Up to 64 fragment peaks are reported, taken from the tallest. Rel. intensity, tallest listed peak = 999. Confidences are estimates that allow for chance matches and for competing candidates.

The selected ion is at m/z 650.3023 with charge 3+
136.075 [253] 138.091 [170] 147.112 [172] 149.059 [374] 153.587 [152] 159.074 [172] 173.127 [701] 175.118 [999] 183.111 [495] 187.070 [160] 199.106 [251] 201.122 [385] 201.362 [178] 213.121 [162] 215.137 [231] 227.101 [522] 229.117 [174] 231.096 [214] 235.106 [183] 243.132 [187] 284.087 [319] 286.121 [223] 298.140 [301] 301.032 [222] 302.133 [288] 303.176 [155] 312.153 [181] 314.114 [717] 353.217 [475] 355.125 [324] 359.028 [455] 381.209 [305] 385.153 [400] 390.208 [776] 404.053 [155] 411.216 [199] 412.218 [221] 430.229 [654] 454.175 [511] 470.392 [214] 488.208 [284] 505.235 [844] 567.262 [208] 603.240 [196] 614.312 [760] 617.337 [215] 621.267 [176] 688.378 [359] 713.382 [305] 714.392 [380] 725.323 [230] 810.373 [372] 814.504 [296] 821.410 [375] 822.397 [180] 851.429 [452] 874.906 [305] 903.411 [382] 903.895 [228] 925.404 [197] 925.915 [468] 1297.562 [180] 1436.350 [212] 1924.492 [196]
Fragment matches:
m/z 175.118: y1
m/z 303.176: y2
m/z 390.208: y3
m/z 505.235: y4
m/z 725.323: y12²⁺
m/z 810.373: y14²⁺
m/z 201.122: b2
m/z 714.392: b7
m/z 488.208: y4-NH3
m/z 183.111: b2-H2O
m/z 312.153: b3-H2O
m/z 173.127: a2
m/z 302.133: TEA internal
m/z 136.075: imm. Y
Leading candidate: VTEAVITVPAYFDDSQR + a potassium ion in place of a proton (+37.956 Da) (site open) (prob. 0.90)
Source protein: Chaperone protein DnaK (dnaK, A0A0K2GDF1)
Observed mass: 1947.885 Da

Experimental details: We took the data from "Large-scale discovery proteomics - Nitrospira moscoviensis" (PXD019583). The sample was obtained from Nitrospira moscoviensis. Sample details: run type: fraction series; strain: M-1; genome: NZ_CP011801.1; material: cells; medium: NOB mineral salts medium with nitrite; setting: membrane bioreactor, steady state; extract: soluble protein fraction, high pH reversed-phase fractionated; fraction: high pH fraction 4. The protease here was trypsin. Which instrument? Q Exactive.